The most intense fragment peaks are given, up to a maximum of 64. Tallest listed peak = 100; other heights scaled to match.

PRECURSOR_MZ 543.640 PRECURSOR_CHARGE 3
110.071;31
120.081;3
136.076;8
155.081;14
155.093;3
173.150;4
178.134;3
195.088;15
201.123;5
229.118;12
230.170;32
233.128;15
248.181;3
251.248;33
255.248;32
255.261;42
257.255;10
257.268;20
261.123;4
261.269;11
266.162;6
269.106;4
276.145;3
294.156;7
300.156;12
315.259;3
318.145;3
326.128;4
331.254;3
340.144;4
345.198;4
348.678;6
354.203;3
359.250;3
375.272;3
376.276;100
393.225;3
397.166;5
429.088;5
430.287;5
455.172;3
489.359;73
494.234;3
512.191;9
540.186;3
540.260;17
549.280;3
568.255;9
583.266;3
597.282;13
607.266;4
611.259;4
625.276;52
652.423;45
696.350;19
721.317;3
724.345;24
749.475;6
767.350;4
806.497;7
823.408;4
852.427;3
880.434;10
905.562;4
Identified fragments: immonium H at 110.07, immonium Y at 136.08, int GP at 155.08, int HG at 195.09, a2+ at 201.12, b2+ at 229.12, whole tag at 230.17, int PY-CO at 233.13, int PY at 261.12, int MH at 269.11, int HGV at 294.16, b3+ at 300.16, int GPY at 318.15, int MHG at 326.13, int AMH at 340.14, y1-NH3+ at 359.25, y1+ at 376.28, int HGVV at 393.23, int AMHG at 397.17, int DAMH at 455.17, y2+ at 489.36, a5+ at 540.26, b5+ at 568.26, a6+ at 597.28, b6-H2O+ at 607.27, b6+ at 625.28, y3+ at 652.42, a7+ at 696.35, b7+ at 724.35, y4+ at 749.48, y5+ at 806.50, b8+ at 823.41, b9+ at 880.43, y6+ at 905.56
Plausible peptides: {"LDAMHGVVGPYIK(tmt)": "very high"}
Formula: C72[13C]4H122N17[15N]O19S; Explained intensity: 71%; Bonds covered: 10 of 12; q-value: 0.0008; Protein match: Phosphoglucomutase 1 (A0A3Q2CA10); Measured neutral mass: 1627.898 Da

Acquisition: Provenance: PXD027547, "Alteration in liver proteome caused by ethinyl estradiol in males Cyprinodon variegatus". Organism of origin: Cyprinodon variegatus. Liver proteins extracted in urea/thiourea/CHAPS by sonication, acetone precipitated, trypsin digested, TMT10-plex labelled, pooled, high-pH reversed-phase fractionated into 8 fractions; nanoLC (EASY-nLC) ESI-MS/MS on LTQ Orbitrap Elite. Sample conditions: run type: fraction series; material: liver; sex: male; TMT mix: 5 ethinyl estradiol 100 ng/L pools and 5 solvent control (DMSO) pools; time: 7 days exposure. Digestion of the proteins employed trypsin. Spectrometer: LTQ Orbitrap Elite.